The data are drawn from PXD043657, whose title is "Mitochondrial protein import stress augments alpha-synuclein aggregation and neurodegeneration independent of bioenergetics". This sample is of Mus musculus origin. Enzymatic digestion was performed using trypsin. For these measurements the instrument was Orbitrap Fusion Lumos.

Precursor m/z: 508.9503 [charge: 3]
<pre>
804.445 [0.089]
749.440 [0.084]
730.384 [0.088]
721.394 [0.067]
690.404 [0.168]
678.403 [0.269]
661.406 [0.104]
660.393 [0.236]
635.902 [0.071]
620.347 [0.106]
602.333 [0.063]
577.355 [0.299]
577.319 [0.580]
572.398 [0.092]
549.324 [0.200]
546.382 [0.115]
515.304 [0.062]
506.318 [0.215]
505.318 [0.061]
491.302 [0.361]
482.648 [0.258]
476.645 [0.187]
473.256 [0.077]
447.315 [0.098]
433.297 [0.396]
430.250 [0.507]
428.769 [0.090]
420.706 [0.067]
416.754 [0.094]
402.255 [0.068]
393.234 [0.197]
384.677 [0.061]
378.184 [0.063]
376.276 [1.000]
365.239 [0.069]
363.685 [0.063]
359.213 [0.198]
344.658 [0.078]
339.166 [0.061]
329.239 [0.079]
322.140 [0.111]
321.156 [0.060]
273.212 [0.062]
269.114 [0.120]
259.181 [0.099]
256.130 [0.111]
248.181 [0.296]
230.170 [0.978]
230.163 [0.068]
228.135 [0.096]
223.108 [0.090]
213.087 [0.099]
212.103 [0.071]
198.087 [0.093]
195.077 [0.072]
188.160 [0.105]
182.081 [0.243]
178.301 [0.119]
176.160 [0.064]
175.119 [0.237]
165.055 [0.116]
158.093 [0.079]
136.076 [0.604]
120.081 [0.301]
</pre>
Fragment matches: 376.28 y1 +K(tmt) | 491.30 y2 +D | 620.35 y3 +E | 721.39 y4 +T | 359.21 b1 +(tmt)-E | 430.25 b2 +A | 577.32 b3 +F | 690.40 b4 +L | 804.45 b5 +N | 602.33 y3-H2O | 402.26 a2 | 549.32 a3 | 120.08 imm(F) | 230.17 tag ion
Putative peptide: (tmt)-EAFLNTEDK(tmt)
Assignment confidence: 99%
Other candidates: none
Mass error: +3.5 ppm; Explained intensity: 41%; Taxon: Mus musculus; Neutral mass: 1523.829 Da; Order not fixed by the main ion series: none